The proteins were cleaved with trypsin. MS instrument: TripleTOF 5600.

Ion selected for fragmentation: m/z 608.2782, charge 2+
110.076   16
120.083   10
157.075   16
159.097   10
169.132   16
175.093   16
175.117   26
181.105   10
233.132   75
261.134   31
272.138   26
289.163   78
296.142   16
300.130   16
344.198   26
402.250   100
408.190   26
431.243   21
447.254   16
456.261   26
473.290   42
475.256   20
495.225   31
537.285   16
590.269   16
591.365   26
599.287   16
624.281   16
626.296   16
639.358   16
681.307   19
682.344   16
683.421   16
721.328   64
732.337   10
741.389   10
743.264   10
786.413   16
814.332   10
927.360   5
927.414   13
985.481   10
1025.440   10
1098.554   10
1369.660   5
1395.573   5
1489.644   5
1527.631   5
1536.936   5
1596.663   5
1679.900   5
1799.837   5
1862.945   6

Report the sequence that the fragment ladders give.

The uncharged mass of the precursor at m/z 608.2782 (2+) is 1214.542 Da.

y fragments, read from the C-terminus, starting with one water and one proton (19.018):
y1 175.117: +156.099 = R
y2 289.163: +114.046 = N
y3 402.250: +113.087 = L/I
y4 473.290: +71.040 = A
y5 624.281: +150.991 = C(+47.98)
y6 721.328: +97.047 = P
MH+ minus the last y ion: 494.22 = an unresolved gap

b series, reading in from the N-terminus, initial value a proton (1.007):
b? 408.190: +407.183 = an unresolved gap
b? 495.225: +87.035 = S
b? 743.264: +248.039 = an unresolved gap

Putting the steps together: {407.183}SPC[Trioxidation]ALNR. This is not a full sequence. Mass does not tell L from I, so L stands for either.

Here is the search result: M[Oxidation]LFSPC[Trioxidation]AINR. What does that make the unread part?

407.183 Da is M[Oxidation]LF, whose residues add up to 407.188.
Calculated mass 1214.542 Da; observed 1214.542 Da.

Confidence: fairly high, 90%
Assigned peaks: 402.250 -> y3, 289.163 -> y2, 233.132 -> a2, 721.328 -> y6, 473.290 -> y4, 495.225 -> b4, 175.117 -> y1, 272.138 -> y2-NH3, 344.198 -> b3-CH4SO, 408.190 -> b3, 456.261 -> y4-NH3, 624.281 -> y5, 120.083 -> imm(F), 743.264 -> b6